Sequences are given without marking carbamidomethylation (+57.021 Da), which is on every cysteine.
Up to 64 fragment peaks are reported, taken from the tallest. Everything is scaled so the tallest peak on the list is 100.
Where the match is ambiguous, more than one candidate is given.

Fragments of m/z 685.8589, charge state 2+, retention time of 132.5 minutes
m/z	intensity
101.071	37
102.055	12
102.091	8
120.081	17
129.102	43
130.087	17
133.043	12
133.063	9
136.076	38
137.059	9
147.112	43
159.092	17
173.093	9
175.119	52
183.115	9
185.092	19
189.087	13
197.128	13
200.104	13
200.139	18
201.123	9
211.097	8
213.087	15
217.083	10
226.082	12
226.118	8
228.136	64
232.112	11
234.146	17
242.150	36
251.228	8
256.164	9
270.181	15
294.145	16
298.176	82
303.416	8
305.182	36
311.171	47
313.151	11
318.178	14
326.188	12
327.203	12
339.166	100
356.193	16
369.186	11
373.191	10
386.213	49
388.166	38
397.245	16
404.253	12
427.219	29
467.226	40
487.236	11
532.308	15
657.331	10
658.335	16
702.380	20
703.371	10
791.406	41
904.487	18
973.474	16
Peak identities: 147.112 y1, 234.146 y2, 305.182 y3, 404.253 y4, 532.308 y5, 791.406 y7, 904.487 y8, 226.082 b2, 339.166 b3, 467.226 b4, 129.102 y1-H2O, 130.087 y1-NH3, 311.171 a3, 327.203 internal-VQV, 356.193 internal-NLQ, 373.191 internal-LCV, 388.166 internal-CVQ, 487.236 internal-CVQV, 101.071 Imm-Q, 133.043 Imm-C(cam)
Call: [Gln->pyro-Glu]-QNLQLCVQVASK
How sure: possible
Next best: [Gln->pyro-Glu]-QNLQICVQVASK (possible)
Observed mass: 1369.703 Da

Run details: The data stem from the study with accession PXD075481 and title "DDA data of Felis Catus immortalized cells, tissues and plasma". The analysed material came from Felis catus. Sample conditions: material: brain tissue; health: healthy. For digestion, trypsin was used. Acquired on Q Exactive HF with HCD.